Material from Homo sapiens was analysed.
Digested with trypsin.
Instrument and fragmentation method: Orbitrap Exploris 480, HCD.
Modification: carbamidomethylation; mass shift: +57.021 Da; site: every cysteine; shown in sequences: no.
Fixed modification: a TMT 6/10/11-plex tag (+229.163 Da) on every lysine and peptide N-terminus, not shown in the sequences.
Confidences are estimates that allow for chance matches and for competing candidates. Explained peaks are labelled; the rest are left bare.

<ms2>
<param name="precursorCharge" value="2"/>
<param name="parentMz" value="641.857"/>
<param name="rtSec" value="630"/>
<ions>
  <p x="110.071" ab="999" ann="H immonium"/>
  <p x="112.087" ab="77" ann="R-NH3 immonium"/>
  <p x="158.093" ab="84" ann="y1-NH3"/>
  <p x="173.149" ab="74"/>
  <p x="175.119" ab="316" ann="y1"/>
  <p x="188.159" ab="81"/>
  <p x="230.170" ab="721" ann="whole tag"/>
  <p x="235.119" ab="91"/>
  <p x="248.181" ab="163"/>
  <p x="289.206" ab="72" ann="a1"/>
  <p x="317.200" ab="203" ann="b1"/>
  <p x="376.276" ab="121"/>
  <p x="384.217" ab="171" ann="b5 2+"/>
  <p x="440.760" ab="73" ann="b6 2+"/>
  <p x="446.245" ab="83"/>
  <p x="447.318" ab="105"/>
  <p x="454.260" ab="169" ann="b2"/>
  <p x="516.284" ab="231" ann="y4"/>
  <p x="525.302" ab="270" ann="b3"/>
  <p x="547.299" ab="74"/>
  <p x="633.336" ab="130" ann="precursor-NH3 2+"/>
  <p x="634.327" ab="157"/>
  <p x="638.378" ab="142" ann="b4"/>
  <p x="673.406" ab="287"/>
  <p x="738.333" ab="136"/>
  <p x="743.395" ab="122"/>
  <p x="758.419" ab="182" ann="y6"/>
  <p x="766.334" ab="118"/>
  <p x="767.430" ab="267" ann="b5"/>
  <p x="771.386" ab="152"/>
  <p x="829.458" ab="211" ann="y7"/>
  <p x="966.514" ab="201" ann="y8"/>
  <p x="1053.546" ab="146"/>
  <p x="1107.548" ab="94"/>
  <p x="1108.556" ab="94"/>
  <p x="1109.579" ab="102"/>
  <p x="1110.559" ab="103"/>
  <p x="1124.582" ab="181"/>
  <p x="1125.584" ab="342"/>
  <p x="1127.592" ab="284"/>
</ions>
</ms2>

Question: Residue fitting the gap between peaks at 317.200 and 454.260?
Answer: The gap equals 137.060 and corresponds to histidine (H), which has a residue mass of 137.059.

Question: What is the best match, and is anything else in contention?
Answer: SHALQ(+0.98)LNNR, probability 98%

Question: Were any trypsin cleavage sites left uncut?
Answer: No site was missed.

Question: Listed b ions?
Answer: b1, b2, b3, b4, b5 and b6.